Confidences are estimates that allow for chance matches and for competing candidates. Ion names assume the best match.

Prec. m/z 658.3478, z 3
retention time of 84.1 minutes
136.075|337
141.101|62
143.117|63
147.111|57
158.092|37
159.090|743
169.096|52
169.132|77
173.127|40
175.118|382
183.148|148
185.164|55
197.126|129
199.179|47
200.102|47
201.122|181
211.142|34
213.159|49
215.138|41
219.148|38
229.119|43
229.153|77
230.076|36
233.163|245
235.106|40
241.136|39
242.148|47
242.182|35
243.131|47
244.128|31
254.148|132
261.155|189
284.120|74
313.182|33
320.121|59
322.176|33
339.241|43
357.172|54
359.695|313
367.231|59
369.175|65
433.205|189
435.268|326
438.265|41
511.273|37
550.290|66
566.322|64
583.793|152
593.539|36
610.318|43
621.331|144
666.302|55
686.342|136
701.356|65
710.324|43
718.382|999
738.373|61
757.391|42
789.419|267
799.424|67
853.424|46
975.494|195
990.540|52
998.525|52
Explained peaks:
m/z 175.118: y1 +R
m/z 435.268: y3 +FL
m/z 550.290: y4 +D
m/z 621.331: y5 +A
m/z 718.382: y6 +P
m/z 359.695: y6++
m/z 789.419: y7 +A
m/z 975.494: y8 +W
m/z 261.155: b2 +IF
m/z 433.205: b3 +D[Carbamidomethyl]
m/z 686.342: b6 +PVG
m/z 799.424: b7 +L
m/z 998.525: b9 +AQ
m/z 158.092: y1-NH3
m/z 701.356: y6-NH3
m/z 233.163: a2
m/z 141.101: int AP-CO
m/z 169.096: int AP
m/z 169.132: int PV-CO
m/z 197.126: int PV
m/z 200.102: int AQ
m/z 242.148: int GLA
m/z 254.148: int PVG
m/z 284.120: int PAD
m/z 313.182: int LAQ
m/z 320.121: int FD[Carbamidomethyl]
m/z 367.231: int PVGL
m/z 369.175: int D[Carbamidomethyl]PV
m/z 438.265: int PVGLA
m/z 566.322: int PVGLAQ
m/z 159.090: imm W
Best hit: IFD[Carbamidomethyl]PVGLAQWAPADFLR, probability 50% / [Carbamidomethyl]-IFDPVGLAQWAPADFLR, probability 35%
The doubt is over which residue is modified.
Taxon: Phaeodactylum tricornutum
Observed mass: 1972.022 Da

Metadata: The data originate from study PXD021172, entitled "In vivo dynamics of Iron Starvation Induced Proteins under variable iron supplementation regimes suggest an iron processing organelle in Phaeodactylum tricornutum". Origin (species): Phaeodactylum tricornutum. Recorded for this sample: material: cells. Protease: trypsin. The measurements were made on Q Exactive Plus.